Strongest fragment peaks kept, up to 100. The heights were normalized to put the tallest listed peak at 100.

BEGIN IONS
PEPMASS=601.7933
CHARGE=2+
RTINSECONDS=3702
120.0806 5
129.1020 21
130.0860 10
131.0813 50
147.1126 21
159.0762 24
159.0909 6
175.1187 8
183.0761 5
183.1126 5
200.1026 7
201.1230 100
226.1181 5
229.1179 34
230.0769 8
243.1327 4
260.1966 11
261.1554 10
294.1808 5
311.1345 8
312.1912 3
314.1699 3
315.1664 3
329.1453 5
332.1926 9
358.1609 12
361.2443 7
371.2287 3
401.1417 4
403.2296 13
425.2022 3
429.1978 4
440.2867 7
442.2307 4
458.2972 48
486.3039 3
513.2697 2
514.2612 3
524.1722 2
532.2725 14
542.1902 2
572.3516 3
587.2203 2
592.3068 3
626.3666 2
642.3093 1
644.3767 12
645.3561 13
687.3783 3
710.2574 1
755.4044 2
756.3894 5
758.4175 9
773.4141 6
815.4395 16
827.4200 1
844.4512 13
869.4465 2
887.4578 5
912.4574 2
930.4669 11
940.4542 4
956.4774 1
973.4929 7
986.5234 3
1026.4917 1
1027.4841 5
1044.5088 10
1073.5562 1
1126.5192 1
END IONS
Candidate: SANDGNWPTLK (secure)
Mods: none
Elemental formula: C52H79N15O18
Calculated monoisotopic mass: 1201.5728 Da
Precursor error: -0.6 ppm
Share of listed intensity explained: 44%
Bond coverage: 9 of 10
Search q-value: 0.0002
Protein: Apoptosis-stimulating of p53 protein 1 (PPP1R13B, Q96KQ4)
Position in protein: 383-393
Taxon: Homo sapiens
Stretches of unproven order: S1-A2
Explained peaks:
129.1020 y1-H2O
130.0860 y1-NH3
131.0813 a2
147.1126 y1
159.0762 b2
159.0909 W immonium
260.1966 y2
294.1808 int PTL-H2O
312.1912 int PTL
361.2443 y3
401.1417 int NDGN
440.2867 y4-H2O
458.2972 y4
626.3666 y5-H2O
644.3767 y5
758.4175 y6
815.4395 y7
912.4574 y8-H2O
930.4669 y8
1026.4917 y9-H2O
1027.4841 y9-NH3
1044.5088 y9

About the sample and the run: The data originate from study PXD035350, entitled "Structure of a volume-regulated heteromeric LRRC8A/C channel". Species listed for the study: Homo sapiens and Mus musculus. Digested with trypsin. The mass spectrometer was Orbitrap Exploris 480.